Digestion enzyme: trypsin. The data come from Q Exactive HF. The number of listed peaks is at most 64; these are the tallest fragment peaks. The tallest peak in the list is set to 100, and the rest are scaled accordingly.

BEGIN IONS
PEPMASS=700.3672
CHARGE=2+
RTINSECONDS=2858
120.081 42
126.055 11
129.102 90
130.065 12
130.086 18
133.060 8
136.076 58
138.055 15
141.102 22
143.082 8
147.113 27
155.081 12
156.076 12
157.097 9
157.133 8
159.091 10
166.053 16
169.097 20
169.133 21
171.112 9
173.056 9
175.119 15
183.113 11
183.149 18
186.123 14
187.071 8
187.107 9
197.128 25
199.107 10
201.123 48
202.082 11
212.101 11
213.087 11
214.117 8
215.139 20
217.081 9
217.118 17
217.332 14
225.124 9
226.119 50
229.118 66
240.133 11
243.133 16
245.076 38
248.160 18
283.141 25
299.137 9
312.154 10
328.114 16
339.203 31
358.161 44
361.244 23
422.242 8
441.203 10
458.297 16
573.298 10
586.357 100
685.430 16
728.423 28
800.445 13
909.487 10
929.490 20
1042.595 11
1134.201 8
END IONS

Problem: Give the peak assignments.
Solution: y1-H2O at 129.10 | y1-NH3 at 130.09 | y1 at 147.11 | a2 at 201.12 | b2 at 229.12 | y2 at 248.16 | int DVP at 312.15 | int PQL at 339.20 | b3 at 358.16 | y3 at 361.24 | y5 at 586.36 | y6 at 685.43 | y7 at 800.45 | y8 at 929.49

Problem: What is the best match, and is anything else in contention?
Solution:
#1 IDELEDVPQLTK	0.99

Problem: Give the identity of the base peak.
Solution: m/z: 586.357 | Ion: y5 | Description: the last 5 residues (PQLTK), charge 1+

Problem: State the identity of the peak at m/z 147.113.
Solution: The ion at m/z 147.113 is y1, corresponding to the last residue (K), charge 1+.

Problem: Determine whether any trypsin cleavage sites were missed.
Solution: Count: 0.